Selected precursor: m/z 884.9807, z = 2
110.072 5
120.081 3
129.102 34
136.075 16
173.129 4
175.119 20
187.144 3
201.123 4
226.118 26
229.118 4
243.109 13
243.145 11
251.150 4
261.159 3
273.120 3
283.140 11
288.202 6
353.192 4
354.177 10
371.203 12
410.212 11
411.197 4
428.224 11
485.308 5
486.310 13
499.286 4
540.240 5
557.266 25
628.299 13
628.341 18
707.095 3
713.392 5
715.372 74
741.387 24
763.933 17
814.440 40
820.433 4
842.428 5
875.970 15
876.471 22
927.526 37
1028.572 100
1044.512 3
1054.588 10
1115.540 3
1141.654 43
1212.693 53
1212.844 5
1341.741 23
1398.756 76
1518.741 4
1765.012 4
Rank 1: AGNKGEAITLVSPNELR - 99%
Modifications: none
Monoisotopic mass: 1767.9479 Da
Explained intensity: 81%
Bonds covered: 12 of 16
Measured neutral mass: 1767.947 Da
Stretches of unproven order: A1-N3, P13-E15
Fragment ions:
y1 175.119
y2 288.202
y5 628.341
y6 715.372
y7 814.440
y8 927.526
y9 1028.572
y10 1141.654
y11 1212.693
y12 1341.741
y13 1398.756
y14++ 763.933
b3 243.109
b4 371.203
b5 428.224
b6 557.266
b7 628.299
b8 741.387
b9 842.428
b11 1054.588
b4-H2O 353.192
b4-NH3 354.177
b5-H2O 410.212
b5-NH3 411.197
b6-NH3 540.240
a8 713.392
parent-H2O++ 875.970
parent-NH3++ 876.471
internal-NK 243.145

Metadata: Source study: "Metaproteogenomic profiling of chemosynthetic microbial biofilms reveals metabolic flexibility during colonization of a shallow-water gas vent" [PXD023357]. Experimental condition: organism: microbial mat metagenome (Epsilon- and Gammaproteobacteria); material: filamentous microbial biofilm; setting: shallow-water marine gas vent, about 3 m depth; extract: total protein, Laemmli buffer and urea, in-gel trypsin digest; method: label-free nanoLC-MS/MS, C18, Q Exactive HF, data-dependent acquisition. The enzyme used for digestion was trypsin.